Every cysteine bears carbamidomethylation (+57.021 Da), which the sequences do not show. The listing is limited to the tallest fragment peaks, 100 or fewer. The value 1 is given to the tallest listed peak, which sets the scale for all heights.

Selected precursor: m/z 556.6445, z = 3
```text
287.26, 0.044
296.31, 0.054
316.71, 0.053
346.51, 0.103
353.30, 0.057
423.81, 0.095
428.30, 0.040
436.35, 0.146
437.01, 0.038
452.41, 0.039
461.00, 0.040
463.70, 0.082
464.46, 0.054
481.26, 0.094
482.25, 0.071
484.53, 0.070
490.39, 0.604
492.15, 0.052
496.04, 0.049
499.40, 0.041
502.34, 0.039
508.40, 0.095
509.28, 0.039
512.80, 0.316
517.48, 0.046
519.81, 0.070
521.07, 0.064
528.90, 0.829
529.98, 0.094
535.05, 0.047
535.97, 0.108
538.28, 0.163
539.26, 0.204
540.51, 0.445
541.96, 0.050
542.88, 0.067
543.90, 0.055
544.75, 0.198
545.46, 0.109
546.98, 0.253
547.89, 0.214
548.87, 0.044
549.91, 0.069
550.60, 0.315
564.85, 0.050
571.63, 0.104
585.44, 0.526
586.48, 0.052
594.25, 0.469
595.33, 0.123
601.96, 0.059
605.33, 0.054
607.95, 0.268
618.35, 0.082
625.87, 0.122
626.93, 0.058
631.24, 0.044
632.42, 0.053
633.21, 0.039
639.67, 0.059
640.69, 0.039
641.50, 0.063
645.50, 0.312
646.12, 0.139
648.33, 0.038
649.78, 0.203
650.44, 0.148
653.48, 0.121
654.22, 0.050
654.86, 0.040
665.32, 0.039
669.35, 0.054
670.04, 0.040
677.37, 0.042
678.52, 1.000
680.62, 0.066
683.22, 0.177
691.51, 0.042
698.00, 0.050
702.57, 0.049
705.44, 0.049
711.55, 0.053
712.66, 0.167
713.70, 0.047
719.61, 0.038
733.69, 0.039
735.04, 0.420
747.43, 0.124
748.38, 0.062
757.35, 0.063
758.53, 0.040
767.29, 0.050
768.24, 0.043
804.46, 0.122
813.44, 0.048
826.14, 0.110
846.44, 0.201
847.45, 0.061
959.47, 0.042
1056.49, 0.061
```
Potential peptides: {"QALGEIPIVDDEIKK": "secure, 99%"}
Modified residues: none
Theoretical neutral mass: 1666.9142 Da
Intensity explained: 42%
Bonds covered: 10 of 14
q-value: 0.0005
Precursor neutral mass: 1666.912 Da
Stretches of unproven order: Q1-A2, E12-K15
Interpreted peaks:
423.81	y(7)(2+)
481.26	b(5)-H2O
490.39	y(13)(3+)
517.48	y(4)
528.90	y(9)(2+)
550.60	precursor-H2O(3+)
585.44	y(10)(2+)
594.25	b(6)-H2O
632.42	y(5)
649.78	y(11)(2+)
678.52	y(12)(2+)
735.04	y(13)(2+)
747.43	y(6)
748.38	y(6)+i
804.46	b(8)-H2O
846.44	y(7)
847.45	y(7)+i
959.47	y(8)

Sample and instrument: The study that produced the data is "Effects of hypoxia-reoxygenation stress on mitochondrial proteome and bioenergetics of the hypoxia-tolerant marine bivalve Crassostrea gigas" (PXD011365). Source species: Magallana gigas. Protease: trypsin. Low-resolution MS/MS; allow 0.5 m/z on fragment masses.